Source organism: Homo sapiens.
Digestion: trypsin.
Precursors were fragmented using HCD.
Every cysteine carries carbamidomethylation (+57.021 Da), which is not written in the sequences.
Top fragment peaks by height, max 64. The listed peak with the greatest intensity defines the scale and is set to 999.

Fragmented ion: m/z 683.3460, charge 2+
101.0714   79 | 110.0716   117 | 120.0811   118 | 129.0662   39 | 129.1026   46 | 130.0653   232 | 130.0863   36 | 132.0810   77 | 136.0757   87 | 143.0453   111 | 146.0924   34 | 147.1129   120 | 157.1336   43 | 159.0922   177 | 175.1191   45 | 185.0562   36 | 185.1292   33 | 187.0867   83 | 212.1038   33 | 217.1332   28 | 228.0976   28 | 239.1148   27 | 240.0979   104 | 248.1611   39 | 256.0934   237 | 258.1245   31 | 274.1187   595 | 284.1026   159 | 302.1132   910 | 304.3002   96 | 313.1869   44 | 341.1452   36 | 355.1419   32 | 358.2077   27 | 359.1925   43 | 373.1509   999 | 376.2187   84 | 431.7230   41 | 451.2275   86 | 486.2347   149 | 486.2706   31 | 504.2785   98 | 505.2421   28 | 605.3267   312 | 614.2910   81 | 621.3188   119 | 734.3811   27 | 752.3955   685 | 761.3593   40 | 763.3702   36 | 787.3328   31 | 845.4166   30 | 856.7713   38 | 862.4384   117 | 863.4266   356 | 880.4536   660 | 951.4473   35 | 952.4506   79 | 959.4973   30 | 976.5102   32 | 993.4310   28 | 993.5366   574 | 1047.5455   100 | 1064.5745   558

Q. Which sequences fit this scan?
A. {"DWALQFTQQTK": "99%"}

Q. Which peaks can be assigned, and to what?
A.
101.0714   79 imm(Q) | 110.0716   117 none | 120.0811   118 imm(F) | 129.0662   39 none | 129.1026   46 y1-H2O | 130.0653   232 none | 130.0863   36 y1-NH3 | 132.0810   77 none | 136.0757   87 none | 143.0453   111 none | 146.0924   34 none | 147.1129   120 y1 | 157.1336   43 int AL-CO | 159.0922   177 imm(W) | 175.1191   45 none | 185.0562   36 none | 185.1292   33 int AL | 187.0867   83 none | 212.1038   33 none | 217.1332   28 none | 228.0976   28 none | 239.1148   27 none | 240.0979   104 none | 248.1611   39 y2 | 256.0934   237 none | 258.1245   31 int WA | 274.1187   595 a2 | 284.1026   159 b2-H2O | 302.1132   910 b2 | 304.3002   96 none | 313.1869   44 int ALQ | 341.1452   36 none | 355.1419   32 b3-H2O | 358.2077   27 y3-H2O | 359.1925   43 y3-NH3 | 373.1509   999 b3 | 376.2187   84 y3 | 431.7230   41 y7-H2O^2 | 451.2275   86 none | 486.2347   149 b4 | 486.2706   31 y4-H2O | 504.2785   98 y4 | 505.2421   28 int QFTQ | 605.3267   312 y5 | 614.2910   81 b5 | 621.3188   119 none | 734.3811   27 y6-H2O | 752.3955   685 y6 | 761.3593   40 b6 | 763.3702   36 none | 787.3328   31 none | 845.4166   30 none | 856.7713   38 none | 862.4384   117 y7-H2O | 863.4266   356 y7-NH3 | 880.4536   660 y7 | 951.4473   35 none | 952.4506   79 none | 959.4973   30 none | 976.5102   32 y8-NH3 | 993.4310   28 none | 993.5366   574 y8 | 1047.5455   100 y9-NH3 | 1064.5745   558 y9